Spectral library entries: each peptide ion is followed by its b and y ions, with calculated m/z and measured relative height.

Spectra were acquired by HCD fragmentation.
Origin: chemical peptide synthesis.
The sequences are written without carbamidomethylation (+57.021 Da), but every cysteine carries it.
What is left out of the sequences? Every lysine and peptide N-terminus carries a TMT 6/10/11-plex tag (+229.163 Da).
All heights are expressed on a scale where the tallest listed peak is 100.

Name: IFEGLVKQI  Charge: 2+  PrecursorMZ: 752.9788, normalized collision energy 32
260.160	2	y2
343.254	100	b1
490.323	31	b2
581.855	2	y8^2
617.418	43	y3
619.365	46	b3
623.402	60	b7^2
676.387	16	b4
687.431	67	b8^2
716.487	24	y4
789.471	29	b5
829.571	7	y5
886.592	35	y6
888.539	26	b6
1015.635	16	y7
1162.703	48	y8

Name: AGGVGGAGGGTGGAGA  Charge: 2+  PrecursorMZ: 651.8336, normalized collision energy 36
147.076	42	y2
218.114	14	y3
275.135	5	y4
301.207	21	b1
332.156	9	y5
358.229	5	b2
415.250	20	b3
490.226	3	y7
514.319	54	b4
571.340	36	b5
628.362	82	b6
699.399	100	b7
756.420	66	b8
813.442	60	b9
870.463	62	b10
971.511	23	b11
1028.532	16	b12
1085.554	20	b13
1156.591	3	b14

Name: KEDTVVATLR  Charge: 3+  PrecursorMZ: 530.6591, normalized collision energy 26
175.119	40	y1
288.203	3	y2
294.218	6	b1^2
358.739	15	b2^2
389.251	2	y3
416.252	100	b3^2
460.288	3	y4
466.776	8	b4^2
516.310	49	b5^2
559.356	9	y5
565.845	20	b6^2
601.363	20	b7^2
651.887	29	b8^2
658.425	3	y6
708.429	12	b9^2
759.472	44	y7
874.499	7	y8
1003.542	3	y9

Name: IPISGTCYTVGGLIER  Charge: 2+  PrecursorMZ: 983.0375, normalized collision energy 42
175.119	62	y1
304.162	8	y2
343.254	100	b1
417.246	7	y3
440.307	10	b2
530.330	5	y4
553.391	8	b3
587.351	6	y5
640.423	5	b4
644.373	16	y6
697.445	3	b5
743.441	11	y7
798.492	3	b6
844.489	10	y8
958.523	5	b7
1007.552	6	y9
1167.583	5	y10
1325.652	4	y12
1412.684	12	y13
1525.768	2	y14
1622.821	18	y15

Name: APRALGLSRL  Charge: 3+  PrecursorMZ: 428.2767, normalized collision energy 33
132.102	16	y1
244.663	1	y4^2
273.174	3	y5^2
277.684	86	b3^2
288.203	3	y2
301.207	58	b1
313.203	10	b4^2
329.716	4	y6^2
365.235	2	y7^2
369.745	7	b5^2
375.235	36	y3
398.260	33	b2
443.285	1	y8^2
454.798	46	b7^2
488.319	15	y4
491.811	23	y9^2
498.314	43	b8^2
545.341	100	y5
554.361	11	b3
658.425	19	y6
729.462	20	y7

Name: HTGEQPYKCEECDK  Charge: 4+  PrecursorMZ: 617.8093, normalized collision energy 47
184.118	23	b1^2
234.642	21	b2^2
263.153	26	b3^2
326.170	2	y3^2
327.674	39	b4^2
367.229	100	b1
376.276	91	y1
391.703	26	b5^2
468.277	26	b2
491.303	32	y2
525.298	44	b3
651.333	32	y3
654.341	74	b4
700.390	2	b8^2
713.857	10	y7^2
780.376	15	y4
782.399	23	b5
795.389	7	y8^2
843.915	10	y9^2
844.927	4	b10^2
879.452	4	b6
909.419	7	y5
1069.449	6	y6

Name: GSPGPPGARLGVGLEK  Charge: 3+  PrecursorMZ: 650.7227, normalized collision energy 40
287.192	33	b1
374.224	83	b2
376.276	52	y1
503.785	22	b9^2
505.318	23	y2
528.298	100	b4
586.372	5	y9^2
618.402	9	y3
625.351	12	b5
663.409	9	y11^2
666.883	6	b13^2
675.424	60	y4
711.935	17	y12^2
723.425	5	b14^2
740.446	13	y13^2
774.492	15	y5
779.425	13	b7
787.946	23	b15^2
788.972	72	y14^2
831.514	41	y6
832.488	19	y15^2
850.462	10	b8
944.598	25	y7

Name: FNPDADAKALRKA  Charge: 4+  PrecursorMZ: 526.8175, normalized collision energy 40
358.753	1	y4^2
377.239	14	b1
382.269	8	y6^3
394.271	5	y5^2
405.948	100	y7^3
444.291	7	y8^3
447.313	13	y2
467.970	62	y9^3
491.282	45	b2
538.663	14	y11^3
553.319	3	b11^3
572.900	1	y6^2
576.677	9	y12^3
608.419	11	y7^2
659.364	7	b8^2
665.932	5	y8^2
694.882	4	b9^2
701.451	8	y9^2
703.361	28	b4
758.964	3	y10^2
774.398	1	b5
807.491	12	y11^2
864.512	3	y12^2
889.425	16	b6

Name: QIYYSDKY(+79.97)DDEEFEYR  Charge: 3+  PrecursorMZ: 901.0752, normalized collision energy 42
120.081	19	Imm-F
175.119	60	y1
338.182	64	y2
358.229	100	b1
467.225	4	y3
471.313	45	b2
614.293	21	y4
634.376	26	b3
678.882	5	b7^2
743.336	13	y5
797.440	9	b4
872.378	32	y6
884.472	4	b5
915.424	4	b10^2
987.405	20	y7
999.498	10	b6
1102.432	4	y8

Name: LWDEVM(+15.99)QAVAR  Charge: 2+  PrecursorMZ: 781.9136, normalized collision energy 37
175.119	55	y1
246.156	8	y2
343.254	100	b1
345.224	6	y3
416.262	9	y4
529.334	26	b2
544.320	13	y5
644.361	90	b3
790.424	3	y7
872.472	57	b5
919.467	10	y8
1019.507	10	b6
1034.494	5	y9
1147.566	3	b7
1218.603	5	b8
1220.573	10	y10
1388.708	4	b10

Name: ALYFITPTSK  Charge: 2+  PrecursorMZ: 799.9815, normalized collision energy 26
301.207	35	b1
376.276	12	y1
414.291	50	b2
463.308	9	y2
577.355	56	b3
661.408	100	y4
724.423	50	b4
762.456	76	y5
837.507	62	b5
875.540	41	y6
938.555	62	b6
1022.608	47	y7
1136.655	3	b8
1185.672	35	y8
1298.756	18	y9

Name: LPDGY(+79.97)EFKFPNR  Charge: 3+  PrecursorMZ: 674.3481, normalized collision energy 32
175.119	21	y1
289.162	1	y2
343.254	76	b1
386.215	23	y3
445.774	8	y5^2
519.308	20	y6^2
533.283	24	y4
555.334	58	b3
583.830	3	y7^2
612.355	4	b4
733.855	100	y9^2
744.881	33	b8^2
818.415	30	b9^2
839.895	96	y11^2
855.385	3	b5
866.941	2	b10^2
890.541	2	y5
923.963	24	b11^2
984.428	6	b6
1131.496	2	b7

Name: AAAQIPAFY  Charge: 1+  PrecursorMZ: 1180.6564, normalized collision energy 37
301.207	14	b1
329.150	4	y2
372.244	22	b2
443.282	47	b3
497.239	2	y4
571.340	100	b4
684.424	12	b5
852.514	1	b7